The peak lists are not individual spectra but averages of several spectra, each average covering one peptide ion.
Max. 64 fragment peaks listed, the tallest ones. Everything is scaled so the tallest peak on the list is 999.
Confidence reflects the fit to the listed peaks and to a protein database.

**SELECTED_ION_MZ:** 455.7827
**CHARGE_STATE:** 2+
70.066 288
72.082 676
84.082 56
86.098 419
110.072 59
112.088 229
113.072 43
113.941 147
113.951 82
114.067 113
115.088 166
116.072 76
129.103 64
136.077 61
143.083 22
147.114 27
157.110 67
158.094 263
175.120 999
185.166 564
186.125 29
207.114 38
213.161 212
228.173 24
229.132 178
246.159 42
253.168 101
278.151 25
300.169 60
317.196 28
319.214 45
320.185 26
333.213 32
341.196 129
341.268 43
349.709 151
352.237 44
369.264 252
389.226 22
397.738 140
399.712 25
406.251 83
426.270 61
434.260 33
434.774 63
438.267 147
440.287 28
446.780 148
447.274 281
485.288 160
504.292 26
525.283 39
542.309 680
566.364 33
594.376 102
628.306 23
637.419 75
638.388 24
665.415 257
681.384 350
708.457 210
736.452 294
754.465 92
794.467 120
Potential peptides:
1. VLRGPAAAR (likely)
2. VIRGPAAAR (long shot)
Fragment ions (top candidate): imm P = 70.066 | imm V = 72.082 | imm L/I = 86.098 | imm R-NH3 = 112.088 | int AA-CO = 115.088 | int AA = 143.083 | y1-H2O = 157.110 | y1-NH3 = 158.094 | y1 = 175.120 | a2 = 185.166 | b2 = 213.161 | y2-NH3 = 229.132 | y2 = 246.159 | b5-H2O++ = 253.168 | y3-NH3 = 300.169 | y3 = 317.196 | b7++ = 333.213 | y7-NH3++ = 341.196 | a3 = 341.268 | y7++ = 349.709 | b3-NH3 = 352.237 | b3 = 369.264 | y8-NH3++ = 397.738 | y8++ = 406.251 | parent-H2O++ = 446.780 | parent-NH3++ = 447.274 | y5 = 485.288 | y6-NH3 = 525.283 | y6 = 542.309 | b6 = 594.376 | a7 = 637.419 | b7 = 665.415 | y7-NH3 = 681.384 | a8 = 708.457 | b8 = 736.452 | y8-NH3 = 794.467

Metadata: Source species: Escherichia coli. How were the ions fragmented? By HCD.